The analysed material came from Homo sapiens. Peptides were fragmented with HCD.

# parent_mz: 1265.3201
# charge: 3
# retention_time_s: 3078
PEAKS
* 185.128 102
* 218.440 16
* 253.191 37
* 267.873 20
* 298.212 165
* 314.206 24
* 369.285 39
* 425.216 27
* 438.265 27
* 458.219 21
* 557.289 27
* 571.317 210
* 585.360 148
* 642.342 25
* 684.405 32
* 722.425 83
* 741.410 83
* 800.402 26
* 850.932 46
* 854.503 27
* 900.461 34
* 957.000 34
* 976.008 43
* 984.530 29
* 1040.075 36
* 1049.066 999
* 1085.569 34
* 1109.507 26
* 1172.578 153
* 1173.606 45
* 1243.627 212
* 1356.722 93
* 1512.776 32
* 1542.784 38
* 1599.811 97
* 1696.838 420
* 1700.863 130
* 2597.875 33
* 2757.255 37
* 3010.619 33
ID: (carb)-AGVMAIEHADFAGVERLALVTGGEIASTFDHPELVK
Posterior probability: 90%
Elemental formula: C168H265N45O53S
Mass error: +6.3 ppm
Bonds covered: 13 of 35
From protein: T-complex protein 1 subunit beta (CCT2, P78371)
Protein positions: 307-342
Taxon: Homo sapiens
Residues whose order the peaks leave open: A1-R16, L17-A18, G23-E24, F29-D30, P32-K36
Annotated peaks: {"585.360": "y5", "722.425": "y6", "984.530": "y8", "1085.569": "y9", "1172.578": "y10", "1243.627": "y11", "1356.722": "y12", "1542.784": "y14", "1599.811": "y15", "800.402": "y15(2+)", "1700.863": "y16", "850.932": "y16(2+)", "900.461": "y17(2+)", "957.000": "y18(2+)", "1049.066": "y20(2+)", "1040.075": "y20-18(2+)", "185.128": "int(AI)", "298.212": "int(LAL)", "314.206": "int(LVT)"}